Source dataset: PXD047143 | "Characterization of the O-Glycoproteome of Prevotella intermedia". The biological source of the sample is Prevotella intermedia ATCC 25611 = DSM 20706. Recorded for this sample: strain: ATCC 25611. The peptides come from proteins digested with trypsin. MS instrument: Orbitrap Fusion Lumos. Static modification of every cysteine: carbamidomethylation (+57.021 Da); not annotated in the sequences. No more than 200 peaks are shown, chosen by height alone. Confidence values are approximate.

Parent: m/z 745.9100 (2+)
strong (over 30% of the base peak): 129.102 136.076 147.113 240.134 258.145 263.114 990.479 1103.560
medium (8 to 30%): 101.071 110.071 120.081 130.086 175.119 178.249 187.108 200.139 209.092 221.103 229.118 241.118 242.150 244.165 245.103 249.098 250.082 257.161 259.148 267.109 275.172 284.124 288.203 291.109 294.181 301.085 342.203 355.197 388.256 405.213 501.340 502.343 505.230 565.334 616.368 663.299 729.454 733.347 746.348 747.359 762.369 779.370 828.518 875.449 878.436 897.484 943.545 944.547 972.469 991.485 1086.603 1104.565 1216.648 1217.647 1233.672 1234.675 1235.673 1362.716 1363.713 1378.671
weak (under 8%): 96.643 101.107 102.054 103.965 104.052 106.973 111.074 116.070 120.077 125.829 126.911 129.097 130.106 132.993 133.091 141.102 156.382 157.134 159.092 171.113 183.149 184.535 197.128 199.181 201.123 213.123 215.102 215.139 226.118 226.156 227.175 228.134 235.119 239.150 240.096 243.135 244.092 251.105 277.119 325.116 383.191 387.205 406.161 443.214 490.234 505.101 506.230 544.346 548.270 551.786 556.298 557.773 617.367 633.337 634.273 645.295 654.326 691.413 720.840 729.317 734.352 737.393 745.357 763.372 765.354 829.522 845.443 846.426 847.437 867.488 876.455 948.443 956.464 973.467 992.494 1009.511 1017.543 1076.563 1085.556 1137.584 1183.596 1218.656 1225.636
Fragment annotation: y1-H2O at 129.102, b2 at 258.145, b8 at 990.479, y1 at 147.113, b2-H2O at 240.134, b9 at 1103.560, y10 at 1233.672, y2-H2O at 257.161, y2 at 275.172, immonium F at 120.081, y4 at 501.340, y3 at 388.256, b9 isotope at 1104.565, y10 isotope at 1234.675, b8 isotope at 991.485, y8 at 943.545, b6 at 762.369, y11 at 1362.716, b7 at 875.449, y1-NH3 at 130.086, b5 at 663.299, b10 at 1216.648, y9 at 1086.603, y5 at 616.368, internal-IDI at 342.203, y7 at 828.518, b10 isotope at 1217.647, internal-FE[+14.0157]DV at 505.230, internal-IQ at 242.150, b3 at 405.213, internal-DV-CO at 187.108, internal-ID at 229.118, immonium Q at 101.071, b2-NH3 at 241.118, y11 isotope at 1363.713, y10 2nd isotope at 1235.673, y8 isotope at 944.547, b8-H2O at 972.469, y6 at 729.454, b2 isotope at 259.148, y4 isotope at 502.343, internal-II-CO at 199.181, b6 isotope at 763.372, internal-FE[+14.0157]D at 406.161, y5 isotope at 617.367, b7 isotope at 876.455, internal-DV at 215.102, y7 isotope at 829.522, b10 2nd isotope at 1218.656, b8 2nd isotope at 992.494, b8-H2O isotope at 973.467, internal-DVID at 443.214, parent-NH3 2+ at 737.393, internal-ID-CO at 201.123, y1-H2O isotope at 130.106, internal-FE[+14.0157]DV isotope at 506.230, a1 at 101.107, b9-H2O at 1085.556, internal-EF at 277.119, b4 at 548.270, internal-II at 227.175, b3-H2O at 387.205, immonium E at 102.054
Likeliest peptide: KEFE[+14.0157]DVIDIIQK, probability 0.90
Mods: methylation on E4
Molecular formula: C68H111N15O22
Mass error: +1.8 ppm
Backbone bonds with an ion: 11 of 11
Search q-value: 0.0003
Protein: Threonine--tRNA ligase (thrS, A0A0S3UHV0)
Protein positions: 400-411
Organism: Prevotella intermedia